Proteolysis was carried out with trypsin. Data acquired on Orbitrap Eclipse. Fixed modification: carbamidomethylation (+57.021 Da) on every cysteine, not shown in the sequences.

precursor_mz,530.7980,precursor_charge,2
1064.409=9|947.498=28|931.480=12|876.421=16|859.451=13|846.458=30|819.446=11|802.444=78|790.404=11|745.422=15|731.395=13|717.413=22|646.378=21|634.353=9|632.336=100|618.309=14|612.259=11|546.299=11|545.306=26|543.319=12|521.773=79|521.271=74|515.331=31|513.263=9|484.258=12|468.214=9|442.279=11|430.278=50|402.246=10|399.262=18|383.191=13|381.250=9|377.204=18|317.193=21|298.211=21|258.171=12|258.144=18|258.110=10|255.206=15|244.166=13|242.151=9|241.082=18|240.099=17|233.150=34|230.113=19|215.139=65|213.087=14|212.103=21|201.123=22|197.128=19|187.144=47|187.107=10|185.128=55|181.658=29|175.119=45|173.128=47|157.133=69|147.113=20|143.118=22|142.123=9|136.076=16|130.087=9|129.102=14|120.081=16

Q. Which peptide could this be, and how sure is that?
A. LTEAGLVTEK 99%

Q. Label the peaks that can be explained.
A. y1-H2O (129.102), y1-NH3 (130.087), y1 (147.113), a2 (187.144), b2-H2O (197.128), b2 (215.139), y2-H2O (258.144), y3 (377.204), y6 (646.378), y7 (717.413), y8 (846.458), y9 (947.498)
Apparently also in the isolation window: QEGLSDLAAR, 2+, precursor 530.28. Ions: y1 (175.119), b2 (258.110), y3 (317.193), y4 (430.278), y5 (545.306), y6 (632.336), y7 (745.422), y8 (802.444), y9 (931.480)